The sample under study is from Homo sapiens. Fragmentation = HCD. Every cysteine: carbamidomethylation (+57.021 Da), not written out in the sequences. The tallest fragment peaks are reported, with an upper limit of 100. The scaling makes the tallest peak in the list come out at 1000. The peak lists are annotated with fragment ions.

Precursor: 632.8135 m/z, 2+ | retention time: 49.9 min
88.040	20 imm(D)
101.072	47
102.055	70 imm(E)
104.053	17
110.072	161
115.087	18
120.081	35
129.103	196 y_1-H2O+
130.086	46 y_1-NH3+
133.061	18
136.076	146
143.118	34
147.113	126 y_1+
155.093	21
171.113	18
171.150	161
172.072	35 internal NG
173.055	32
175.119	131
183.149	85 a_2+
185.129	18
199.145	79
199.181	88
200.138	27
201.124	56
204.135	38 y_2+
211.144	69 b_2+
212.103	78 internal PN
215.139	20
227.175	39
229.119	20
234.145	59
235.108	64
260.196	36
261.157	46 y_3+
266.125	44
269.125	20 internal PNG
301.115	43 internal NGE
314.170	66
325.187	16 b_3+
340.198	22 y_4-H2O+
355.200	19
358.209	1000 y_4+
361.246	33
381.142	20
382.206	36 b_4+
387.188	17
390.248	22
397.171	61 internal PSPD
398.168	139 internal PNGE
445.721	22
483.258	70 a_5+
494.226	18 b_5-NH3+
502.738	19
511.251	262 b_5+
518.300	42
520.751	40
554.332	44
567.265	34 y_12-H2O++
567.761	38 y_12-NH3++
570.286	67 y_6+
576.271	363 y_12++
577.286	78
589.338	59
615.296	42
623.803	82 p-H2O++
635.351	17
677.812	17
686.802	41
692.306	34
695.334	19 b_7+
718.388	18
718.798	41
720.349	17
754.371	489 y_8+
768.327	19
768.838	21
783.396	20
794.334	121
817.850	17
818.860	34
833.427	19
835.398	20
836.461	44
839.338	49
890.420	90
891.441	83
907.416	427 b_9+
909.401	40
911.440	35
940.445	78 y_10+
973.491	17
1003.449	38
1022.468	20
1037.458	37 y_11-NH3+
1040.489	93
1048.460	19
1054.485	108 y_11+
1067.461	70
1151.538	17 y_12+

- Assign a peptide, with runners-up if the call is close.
  LPNGEPSPDPGGK
Confidence in the match: 0.99
Other candidates: none

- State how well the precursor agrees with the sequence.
  Calc. m/z 632.8120, error +2.3 ppm.

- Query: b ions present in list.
  b2, b3, b4, b5, b7 and b9.

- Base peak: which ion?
  m/z 358.209 is identified as y_4+, representing the last 4 residues (PGGK), charge 1+.

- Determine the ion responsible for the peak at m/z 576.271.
  The m/z 576.271 peak is y_12++, meaning the last 12 residues (PNGEPSPDPGGK), charge 2+.